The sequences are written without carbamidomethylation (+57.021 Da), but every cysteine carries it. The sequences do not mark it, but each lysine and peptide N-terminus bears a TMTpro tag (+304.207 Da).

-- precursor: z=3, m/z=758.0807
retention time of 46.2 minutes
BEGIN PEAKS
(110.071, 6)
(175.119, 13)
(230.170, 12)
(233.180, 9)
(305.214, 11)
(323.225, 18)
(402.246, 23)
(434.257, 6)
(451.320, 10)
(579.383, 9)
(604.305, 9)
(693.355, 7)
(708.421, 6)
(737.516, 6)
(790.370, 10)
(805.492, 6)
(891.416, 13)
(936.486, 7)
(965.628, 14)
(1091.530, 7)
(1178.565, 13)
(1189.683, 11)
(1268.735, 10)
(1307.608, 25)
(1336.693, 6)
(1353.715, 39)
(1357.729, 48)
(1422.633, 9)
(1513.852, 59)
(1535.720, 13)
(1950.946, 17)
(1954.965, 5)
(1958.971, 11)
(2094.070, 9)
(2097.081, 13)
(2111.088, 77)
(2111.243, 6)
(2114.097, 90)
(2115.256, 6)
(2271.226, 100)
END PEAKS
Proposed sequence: KIDESSLTGESDQVR (very high)
PTMs: only the fixed ones; Formula: C83[13C]14H164N22[15N]4O35; Calculated mass: 2271.2203 Da; Source protein: Plasma membrane calcium-transporting ATPase 2 (Atp2b2, P11506); Location: 235-249; Protein's organism: Rattus norvegicus; Neutral mass: 2271.220 Da; Specificity: one end was not made by the enzyme; Stretches of unproven order: G9-E10, S11-D12, Q13-V14
Interpreted peaks: 175.12 = y1, 305.21 = tag ion, 402.25 = y3, 604.31 = y5, 737.52 = b1, 790.37 = y7, 891.42 = y8, 965.63 = b3, 1091.53 = y10, 1178.57 = y11, 1268.74 = b6, 1307.61 = y12, 1422.63 = y13, 1535.72 = y14

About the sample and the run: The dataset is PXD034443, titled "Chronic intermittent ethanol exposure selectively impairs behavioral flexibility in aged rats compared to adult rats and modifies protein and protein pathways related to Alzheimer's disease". The sample derives from Rattus norvegicus. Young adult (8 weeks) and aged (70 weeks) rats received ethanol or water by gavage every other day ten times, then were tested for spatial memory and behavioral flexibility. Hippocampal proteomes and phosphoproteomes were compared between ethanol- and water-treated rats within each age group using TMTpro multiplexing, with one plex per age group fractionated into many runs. The digest was prepared with trypsin. Data acquired on Q Exactive HF.